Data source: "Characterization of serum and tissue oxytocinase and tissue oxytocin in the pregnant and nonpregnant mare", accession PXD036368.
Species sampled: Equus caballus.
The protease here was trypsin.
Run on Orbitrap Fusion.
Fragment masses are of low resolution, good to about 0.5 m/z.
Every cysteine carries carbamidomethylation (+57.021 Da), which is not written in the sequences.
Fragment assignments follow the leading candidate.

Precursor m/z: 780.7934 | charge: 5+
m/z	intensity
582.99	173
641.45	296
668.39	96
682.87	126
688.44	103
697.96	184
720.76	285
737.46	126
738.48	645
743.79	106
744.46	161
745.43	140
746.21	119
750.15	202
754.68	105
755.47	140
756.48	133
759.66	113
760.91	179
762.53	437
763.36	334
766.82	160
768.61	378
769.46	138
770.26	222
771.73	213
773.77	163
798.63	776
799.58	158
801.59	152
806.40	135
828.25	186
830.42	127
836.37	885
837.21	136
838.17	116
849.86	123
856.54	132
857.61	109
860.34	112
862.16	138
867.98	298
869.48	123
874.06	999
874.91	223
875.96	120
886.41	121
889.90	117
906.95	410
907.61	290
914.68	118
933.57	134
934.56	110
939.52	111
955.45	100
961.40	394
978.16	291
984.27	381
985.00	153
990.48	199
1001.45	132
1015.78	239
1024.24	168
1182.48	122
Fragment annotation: 668.39: y6, 755.47: y7 +S, 856.54: y8 +T, 798.63: y22+++, 836.37: y23+++ +L, 874.06: y24+++ +L, 906.95: y25+++ +V, 961.40: y26+++ +Y, 1182.48: b11, 1001.45: b10-H2O
First choice: APSAEVEM[+15.9949]TSYVLLAYLTAHHTPTSEDLTSATHIVK [probable, 90%]
Elemental formula: C172H271N43O58S
Monoisotopic mass: 3898.9299 Da
Precursor error: +0.2 ppm
Bonds covered: 8 of 35
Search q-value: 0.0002
From protein: Alpha-2-macroglobulin (A2M, F6RI47)
Protein's organism: Equus caballus
Neutral mass: 3898.931 Da
Residues the ladder does not order: A1-S10, A15-L28, A31-K36